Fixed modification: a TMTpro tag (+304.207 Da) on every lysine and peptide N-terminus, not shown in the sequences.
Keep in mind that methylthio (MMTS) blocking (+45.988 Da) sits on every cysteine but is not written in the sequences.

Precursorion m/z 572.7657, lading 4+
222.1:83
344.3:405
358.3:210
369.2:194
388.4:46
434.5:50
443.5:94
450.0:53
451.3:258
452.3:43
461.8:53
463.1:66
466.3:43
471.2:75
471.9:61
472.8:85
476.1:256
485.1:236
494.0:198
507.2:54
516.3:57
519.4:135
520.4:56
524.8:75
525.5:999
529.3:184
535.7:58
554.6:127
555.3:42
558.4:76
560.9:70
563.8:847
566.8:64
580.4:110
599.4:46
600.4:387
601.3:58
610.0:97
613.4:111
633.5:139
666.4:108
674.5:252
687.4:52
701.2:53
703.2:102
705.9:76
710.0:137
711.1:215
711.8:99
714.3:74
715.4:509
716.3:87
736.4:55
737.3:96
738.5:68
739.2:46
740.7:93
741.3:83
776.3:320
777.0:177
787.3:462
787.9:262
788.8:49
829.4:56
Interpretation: SWHPEEFNCAHCK
Confidence: 99%
Modified residues: only the fixed ones; Molecular formula: C87[13C]14H148N22[15N]4O26S4; Calculated monoisotopic mass: 2287.0292 Da; Error: +2.0 ppm; Matched intensity: 51%; Measured neutral mass: 2287.034 Da; Order not fixed by the main ion series: S1-H3, P4-E5, F7-N8
Interpreted peaks: y10+++ at 525.5 | b11+++ at 563.8 | b3 at 715.4 | y10++ at 787.3 | y2 at 600.4 | b10++ at 776.3 | y1 at 451.3 | y8++ at 674.5 | y3++ at 369.2 | b12+++ at 613.4 | b8++ at 666.4 | y7++ at 610.0 | y3 at 737.3 | b9++ at 740.7 | b3 M+1 at 716.3 | y2 M+1 at 601.3 | a3 at 687.4 | y1 M+1 at 452.3

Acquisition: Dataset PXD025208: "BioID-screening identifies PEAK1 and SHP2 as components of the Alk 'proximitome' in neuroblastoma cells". Sample origin: Homo sapiens. Streptavidin pull-down of biotinylated proteins, on-bead LysC/trypsin digestion, TMTpro 16-plex labelling, high-pH reversed-phase fractionation into 5 fractions; nanoLC C18 on Orbitrap Fusion Lumos, SPS-MS3 reporter quantitation. Experimental condition: strain: neuroblastoma cell line expressing inducible ALK-BirA*; material: cells; extract: streptavidin pull-down of biotinylated proteins. The sample was digested using trypsin. The spectra come from Orbitrap Fusion Lumos, and fragmentation was by CID. The fragment scans are low resolution (about ±0.5 m/z).